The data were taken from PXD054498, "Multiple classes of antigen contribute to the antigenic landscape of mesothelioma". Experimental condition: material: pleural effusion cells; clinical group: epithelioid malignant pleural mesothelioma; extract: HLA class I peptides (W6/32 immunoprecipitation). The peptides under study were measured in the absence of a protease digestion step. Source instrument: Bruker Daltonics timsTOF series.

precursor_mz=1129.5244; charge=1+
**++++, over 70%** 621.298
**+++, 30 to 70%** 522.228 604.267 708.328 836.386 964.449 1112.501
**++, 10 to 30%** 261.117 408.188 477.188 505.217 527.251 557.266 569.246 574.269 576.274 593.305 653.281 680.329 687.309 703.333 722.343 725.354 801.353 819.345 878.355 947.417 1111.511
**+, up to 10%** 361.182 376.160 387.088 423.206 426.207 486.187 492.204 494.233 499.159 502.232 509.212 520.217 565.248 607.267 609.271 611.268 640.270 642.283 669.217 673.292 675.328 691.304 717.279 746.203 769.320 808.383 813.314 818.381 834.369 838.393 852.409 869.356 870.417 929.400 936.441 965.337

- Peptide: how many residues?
  Residues: 9.

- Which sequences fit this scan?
  PYFNVSQQF
Reliability: 99%

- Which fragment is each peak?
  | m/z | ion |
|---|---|
| 722.343 | y_6 |
| 261.117 | b_2 |
| 408.188 | b_3 |
| 522.228 | b_4 |
| 621.298 | b_5 |
| 708.328 | b_6 |
| 836.386 | b_7 |
| 964.449 | b_8 |
| 492.204 | y_4-NH3 |
| 604.267 | b_5-NH3 |
| 691.304 | b_6-NH3 |
| 818.381 | b_7-H2O |
| 947.417 | b_8-NH3 |
| 494.233 | a_4 |
| 593.305 | a_5 |
| 680.329 | a_6 |
| 808.383 | a_7 |
| 936.441 | a_8 |
| 1111.511 | p-H2O |
| 1112.501 | p-NH3 |
| 361.182 | FNV internal |